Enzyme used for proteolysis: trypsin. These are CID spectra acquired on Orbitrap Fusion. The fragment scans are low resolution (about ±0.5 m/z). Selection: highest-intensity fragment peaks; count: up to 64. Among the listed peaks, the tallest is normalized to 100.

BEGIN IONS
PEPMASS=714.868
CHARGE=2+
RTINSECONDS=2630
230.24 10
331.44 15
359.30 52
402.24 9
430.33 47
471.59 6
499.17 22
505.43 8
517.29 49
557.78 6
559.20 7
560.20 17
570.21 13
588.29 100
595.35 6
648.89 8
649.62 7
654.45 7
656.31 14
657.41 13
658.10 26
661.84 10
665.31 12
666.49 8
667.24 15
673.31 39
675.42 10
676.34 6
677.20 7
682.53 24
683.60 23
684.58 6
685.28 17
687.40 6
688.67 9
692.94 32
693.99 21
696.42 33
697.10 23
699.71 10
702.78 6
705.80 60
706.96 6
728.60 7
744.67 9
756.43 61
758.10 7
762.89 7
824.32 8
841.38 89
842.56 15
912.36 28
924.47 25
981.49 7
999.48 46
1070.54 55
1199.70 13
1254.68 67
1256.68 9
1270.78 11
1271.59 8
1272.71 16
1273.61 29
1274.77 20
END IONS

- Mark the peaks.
  y5 at 505.43 | y7 at 673.31 | y9 at 841.38 | y10 at 912.36 | y11 at 999.48 | y12 at 1070.54 | b1 at 359.30 | b2 at 430.33 | b3 at 517.29 | b4 at 588.29 | b5 at 685.28 | b6 at 756.43 | b8 at 924.47 | b12 at 1254.68 | y6-NH3 at 559.20 | y7-NH3 at 656.31 | y9-NH3 at 824.32 | b3-H2O at 499.17 | b4-H2O at 570.21 | b5-H2O at 667.24 | a2 at 402.24 | precursor-H2O^2+ at 705.80 | y9 isotope at 842.56

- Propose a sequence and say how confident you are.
  (+229.16)-EASAPAPAGTGDR
Confidence: 99%

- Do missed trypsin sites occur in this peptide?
  Zero.